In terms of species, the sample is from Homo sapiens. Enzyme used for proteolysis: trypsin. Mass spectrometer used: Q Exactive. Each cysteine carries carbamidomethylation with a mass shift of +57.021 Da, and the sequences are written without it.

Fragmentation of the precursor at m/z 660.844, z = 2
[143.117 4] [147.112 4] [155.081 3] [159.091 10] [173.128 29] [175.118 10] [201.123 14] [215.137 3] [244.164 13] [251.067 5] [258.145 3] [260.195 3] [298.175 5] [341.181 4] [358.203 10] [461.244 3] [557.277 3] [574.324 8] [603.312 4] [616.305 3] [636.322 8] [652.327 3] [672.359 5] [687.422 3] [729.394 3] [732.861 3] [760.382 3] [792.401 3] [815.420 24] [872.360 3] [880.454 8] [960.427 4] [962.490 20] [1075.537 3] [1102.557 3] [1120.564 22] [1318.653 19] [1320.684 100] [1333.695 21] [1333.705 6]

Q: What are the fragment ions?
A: y1 at 147.112 | y2 at 244.164 | y3 at 358.203 | y8 at 815.420 | y9 at 962.490 | y11 at 1120.564 | b2 at 201.123 | b3 at 258.145 | y11-H2O at 1102.557 | b4-H2O at 341.181 | a2 at 173.128 | prec-NH3^2 at 652.327

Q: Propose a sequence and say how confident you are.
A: SLGTFSLDAANPK - 0.99

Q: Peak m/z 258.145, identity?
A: The peak at m/z 258.145 comes from b3, that is, the first 3 residues (SLG), charge 1+.